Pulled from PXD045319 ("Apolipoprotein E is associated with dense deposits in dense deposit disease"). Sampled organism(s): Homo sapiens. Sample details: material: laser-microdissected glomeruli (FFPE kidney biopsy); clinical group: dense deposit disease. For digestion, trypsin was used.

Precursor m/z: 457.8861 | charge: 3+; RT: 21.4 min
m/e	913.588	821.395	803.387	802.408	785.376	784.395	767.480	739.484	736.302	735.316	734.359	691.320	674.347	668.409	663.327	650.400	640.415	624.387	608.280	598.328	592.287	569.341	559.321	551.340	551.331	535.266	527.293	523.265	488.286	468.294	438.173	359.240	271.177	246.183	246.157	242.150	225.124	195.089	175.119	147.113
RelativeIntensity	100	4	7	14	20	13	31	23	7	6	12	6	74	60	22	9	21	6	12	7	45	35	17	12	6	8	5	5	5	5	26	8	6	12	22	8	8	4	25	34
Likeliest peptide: HGQDLGTAGSC[+57.0215]LR
Confidence: 99%
Mods: carbamidomethylation on C11 | Error: +0.3 ppm | Cleavages seen: 8 of 12 | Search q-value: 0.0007 | Neutral mass: 1370.636 Da | Termini: one end was not made by the enzyme | Residues the ladder does not order: H1-G2, Q3-D4, S10-L12
Identified fragments: {"175.119": "y1", "195.089": "b2", "271.177": "y2-NH3", "438.173": "b4", "535.266": "y4", "592.287": "y5", "608.280": "b6", "663.327": "y6", "691.320": "b7-H2O", "803.387": "y8-H2O", "821.395": "y8"}